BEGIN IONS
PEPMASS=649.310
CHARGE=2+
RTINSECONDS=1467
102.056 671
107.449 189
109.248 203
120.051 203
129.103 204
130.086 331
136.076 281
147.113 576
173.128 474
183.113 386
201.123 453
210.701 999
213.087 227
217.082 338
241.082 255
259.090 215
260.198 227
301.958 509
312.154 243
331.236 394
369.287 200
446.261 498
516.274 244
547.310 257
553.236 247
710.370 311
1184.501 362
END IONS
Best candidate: ISEEEYTN[Deamidated]AIK
Estimated confidence: 99%
Mods: deamidation on N8 | Chemical formula: C56H88N12O23 | Calculated mass: 1296.6085 Da | Intensity explained: 59% | Bonds covered: 7 of 10 | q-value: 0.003 | Protein match: 5-methyltetrahydropteroyltriglutamate--homocysteine S-methyltransferase (LOC123397666, A0A8I6XN02) | Protein's organism: Hordeum vulgare | Measured neutral mass: 1296.605 Da | Residues whose order the peaks leave open: I1-S2
Ions assigned: 102.056 = imm. E, 147.113 = y1+, 446.261 = y4+, 173.128 = a2+, 201.123 = b2+, 331.236 = y3+, 183.113 = b2-H2O+, 217.082 = internal SE, 130.086 = y1-NH3+, 710.370 = y6+, 136.076 = imm. Y, 547.310 = y5+, 312.154 = b3-H2O+, 260.198 = y2+, 129.103 = y1-H2O+

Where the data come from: The study covers Hordeum vulgare and Rhizopus arrhizus. Brewer's spent grain, a brewing side stream, was fermented in solid state with the edible fungus Rhizopus oryzae to make a protein-rich extract for food use. Proteomics characterised the protein composition of raw and fermented spent grain and of protein extracts made from fermented and non-fermented grain, including different fermentation times. Proteins extracted in iST PreOmics Lyse buffer with focused ultrasonication, digested with the iST PreOmics kit; LC-MS/MS on a Q Exactive HF. Digestion of the proteins employed trypsin. Setup: Q Exactive HF, HCD.